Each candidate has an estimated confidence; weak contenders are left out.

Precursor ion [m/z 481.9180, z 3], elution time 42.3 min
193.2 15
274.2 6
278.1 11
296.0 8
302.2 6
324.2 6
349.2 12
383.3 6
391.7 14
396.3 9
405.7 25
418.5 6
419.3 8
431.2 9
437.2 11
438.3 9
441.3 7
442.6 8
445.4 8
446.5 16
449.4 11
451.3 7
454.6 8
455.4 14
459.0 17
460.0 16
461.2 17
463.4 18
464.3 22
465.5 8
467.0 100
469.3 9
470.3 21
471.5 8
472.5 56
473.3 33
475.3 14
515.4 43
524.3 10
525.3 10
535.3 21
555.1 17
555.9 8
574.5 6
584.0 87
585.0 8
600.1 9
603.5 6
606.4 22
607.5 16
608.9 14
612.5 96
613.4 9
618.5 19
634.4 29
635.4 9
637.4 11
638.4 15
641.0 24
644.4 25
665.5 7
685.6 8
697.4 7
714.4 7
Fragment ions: [(193.2, "a2"), (278.1, "b3"), (349.2, "b6++"), (405.7, "b7++"), (455.4, "b8++"), (535.3, "y5 or y9++"), (584.0, "y10++"), (612.5, "y11++"), (634.4, "y6"), (635.4, "y6 13C"), (697.4, "b6")]
Proposed sequence: YGGPQH[Carbamidomethyl]IVGSPFK
Probability: 50%
Other candidates: [Carbamidomethyl]-YGGPQHIVGSPFK [20%]
Observed mass: 1442.732 Da

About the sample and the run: The sample comes from Rattus norvegicus. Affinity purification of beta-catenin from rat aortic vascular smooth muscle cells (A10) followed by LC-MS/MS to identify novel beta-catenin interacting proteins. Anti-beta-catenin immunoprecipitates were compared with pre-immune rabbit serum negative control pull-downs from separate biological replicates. Conditions of this sample: strain: A10 (ATCC CRL-1476); material: aortic vascular smooth muscle cells; medium: high glucose DMEM with 10% fetal bovine serum; treatment: anti-beta-catenin antibody pull-down; extract: immunoprecipitate eluate. Digestion enzyme: trypsin. Spectra from LTQ Orbitrap Elite, fragmentation method CID. The fragment scans are low resolution (about ±0.5 m/z).